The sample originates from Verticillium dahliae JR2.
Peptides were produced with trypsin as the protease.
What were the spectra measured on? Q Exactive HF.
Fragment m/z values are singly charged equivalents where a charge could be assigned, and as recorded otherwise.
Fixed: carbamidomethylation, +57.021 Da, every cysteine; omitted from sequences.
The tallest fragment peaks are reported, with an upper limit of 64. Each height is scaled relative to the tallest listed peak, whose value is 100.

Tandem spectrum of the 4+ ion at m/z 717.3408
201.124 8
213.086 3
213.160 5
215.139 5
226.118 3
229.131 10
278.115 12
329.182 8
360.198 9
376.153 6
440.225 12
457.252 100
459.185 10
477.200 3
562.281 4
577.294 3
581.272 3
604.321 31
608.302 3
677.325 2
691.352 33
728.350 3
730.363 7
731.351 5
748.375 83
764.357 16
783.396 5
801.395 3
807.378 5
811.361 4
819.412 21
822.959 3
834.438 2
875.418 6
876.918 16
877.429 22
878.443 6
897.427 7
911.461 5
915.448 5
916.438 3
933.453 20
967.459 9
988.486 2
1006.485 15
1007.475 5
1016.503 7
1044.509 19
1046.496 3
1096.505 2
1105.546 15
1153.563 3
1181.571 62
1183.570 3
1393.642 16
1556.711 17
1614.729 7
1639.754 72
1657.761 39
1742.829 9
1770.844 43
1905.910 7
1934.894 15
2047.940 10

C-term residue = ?
R, arginine.

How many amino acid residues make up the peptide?
25 residues long.

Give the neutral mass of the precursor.
2865.334 Da, obtained as 4 × (m/z − 1.00728).

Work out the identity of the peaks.
213.086 = int(PD); 215.139 = int(TI); 229.131 = y4(2+); 278.115 = int(YN); 360.198 = y3; 376.153 = int(PDY); 440.225 = y4-NH3; 457.252 = y4; 477.200 = int(PDYT); 581.272 = b5-H2O; 604.321 = y5; 691.352 = y6; 728.350 = y13-H2O(2+); 730.363 = y7-H2O; 731.351 = y7-NH3; 748.375 = y7; 783.396 = b7; 801.395 = y8-H2O; 819.412 = y8; 876.918 = b15-H2O(2+); 915.448 = y9-H2O; 916.438 = y9-NH3; 933.453 = y9; 967.459 = b16(2+); 1044.509 = b9; 1096.505 = y10; 1181.571 = b10; 1393.642 = b12; 1556.711 = b13; 1639.754 = b14-H2O; 1657.761 = b14; 1770.844 = b15; 2047.940 = b17

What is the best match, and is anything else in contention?
PSREELANFHPDYTIYNAGSFPANR
Est. probability: 0.95
Not ruled out: none close